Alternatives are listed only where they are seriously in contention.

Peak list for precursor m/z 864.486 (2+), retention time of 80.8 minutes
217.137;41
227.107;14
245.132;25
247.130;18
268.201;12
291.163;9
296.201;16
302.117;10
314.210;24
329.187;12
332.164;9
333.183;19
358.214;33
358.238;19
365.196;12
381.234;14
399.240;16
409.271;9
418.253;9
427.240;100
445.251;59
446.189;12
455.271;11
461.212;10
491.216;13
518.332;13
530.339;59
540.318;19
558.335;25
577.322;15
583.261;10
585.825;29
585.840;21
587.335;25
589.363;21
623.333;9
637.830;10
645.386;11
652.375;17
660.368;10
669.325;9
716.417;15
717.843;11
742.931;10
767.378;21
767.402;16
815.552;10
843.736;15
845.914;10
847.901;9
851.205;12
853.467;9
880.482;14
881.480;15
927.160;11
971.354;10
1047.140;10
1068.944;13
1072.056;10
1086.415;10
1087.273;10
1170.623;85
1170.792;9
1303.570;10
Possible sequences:
#1 IMLSLPEEVQALISGK [strong]
Molecular formula: C77H134N18O24S | Monoisotopic mass: 1726.9539 Da | Bond coverage: 6 of 15 | Neutral mass: 1726.957 Da | Order taken from the database: I1-M2, P6-V9, Q10-I13, S14-K16
What each peak is: 427.240: b4-H2O | 1170.623: y11 | 445.251: b4 | 530.339: a5 | 217.137: a2 | 358.214: b3 | 585.825: y11++ | 245.132: b2 | 558.335: b5 | 540.318: b5-H2O | 399.240: y8-H2O++ | 716.417: y7 | 332.164: internal-MLS | 291.163: y3

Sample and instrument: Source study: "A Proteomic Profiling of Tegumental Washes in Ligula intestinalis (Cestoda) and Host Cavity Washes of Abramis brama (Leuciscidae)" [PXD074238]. Sample conditions: extract: PBS wash with protease inhibitors. For digestion, trypsin was used. Data acquired on timsTOF Pro.